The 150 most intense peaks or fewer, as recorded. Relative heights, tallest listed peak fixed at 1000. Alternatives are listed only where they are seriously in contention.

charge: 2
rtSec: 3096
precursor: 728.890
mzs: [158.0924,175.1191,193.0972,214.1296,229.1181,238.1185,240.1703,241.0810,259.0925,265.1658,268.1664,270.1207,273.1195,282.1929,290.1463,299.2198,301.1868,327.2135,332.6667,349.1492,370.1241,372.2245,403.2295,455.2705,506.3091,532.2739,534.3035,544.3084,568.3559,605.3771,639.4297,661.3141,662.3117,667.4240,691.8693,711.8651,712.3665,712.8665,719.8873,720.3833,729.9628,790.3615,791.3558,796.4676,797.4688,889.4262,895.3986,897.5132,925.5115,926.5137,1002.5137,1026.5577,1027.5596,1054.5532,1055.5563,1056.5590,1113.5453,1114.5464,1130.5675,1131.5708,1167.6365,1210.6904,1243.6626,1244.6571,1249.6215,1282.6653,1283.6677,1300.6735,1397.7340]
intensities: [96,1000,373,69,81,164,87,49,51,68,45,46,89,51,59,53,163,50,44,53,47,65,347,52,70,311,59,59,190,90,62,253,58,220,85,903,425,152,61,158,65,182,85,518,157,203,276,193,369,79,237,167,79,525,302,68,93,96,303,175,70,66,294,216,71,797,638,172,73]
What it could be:
1) [Carbamidomethyl]-RIQLVEEELDR (prob. 0.85)
PTMs: carbamidomethylation on the N-terminus
Formula: C61H105N19O22
Intensity explained: 70%
Backbone bonds with an ion: 10 of 10
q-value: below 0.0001
Precursor neutral mass: 1455.765 Da
Fragment ions: 175.1191 is y1, 1282.6653 is b10, 1283.6677 is b10 iso1, 1054.5532 is b8, 796.4676 is b6, 925.5115 is b7, 403.2295 is y3, 532.2739 is y4, 1130.5675 is y9, 1055.5563 is b8 iso1, 1243.6626 is y10, 661.3141 is y5, 1002.5137 is y8, 667.4240 is b5, 1244.6571 is y10 iso1, 889.4262 is y7, 897.5132 is a7, 568.3559 is b4, 790.3615 is y6, 1131.5708 is y9 iso1, 1026.5577 is a8, 720.3833 is precursor-NH3²⁺, 797.4688 is b6 iso1, 1114.5464 is y9-NH3 iso1, 158.0924 is y1-NH3, 1113.5453 is y9-NH3, 273.1195 is y2-NH3, 229.1181 is int VE, 926.5137 is b7 iso1, 1027.5596 is a8 iso1, 1167.6365 is b9, 214.1296 is b1, 1056.5590 is b8 iso2, 639.4297 is a5, 719.8873 is precursor-H2O²⁺, 290.1463 is y2, 662.3117 is y5 iso1, 299.2198 is a2, 455.2705 is b3, 259.0925 is int EE, 327.2135 is b2, 241.0810 is int EE-H2O

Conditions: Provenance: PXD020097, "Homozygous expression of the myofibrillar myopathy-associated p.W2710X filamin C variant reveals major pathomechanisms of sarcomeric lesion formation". Organism of origin: Mus musculus. Laser microdissection of type I and II soleus fiber sarcoplasm; formic acid lysis, reduction/alkylation, tryptic digestion; ~200 ng peptides on UltiMate 3000 nano LC coupled to Q Exactive, label-free DDA; Mascot search, spectral counting. Sample conditions: material: soleus muscle fiber sarcoplasm, laser-microdissected; extract: tryptic digest. Proteins were proteolysed with trypsin. Mass spectrometer used: Q Exactive.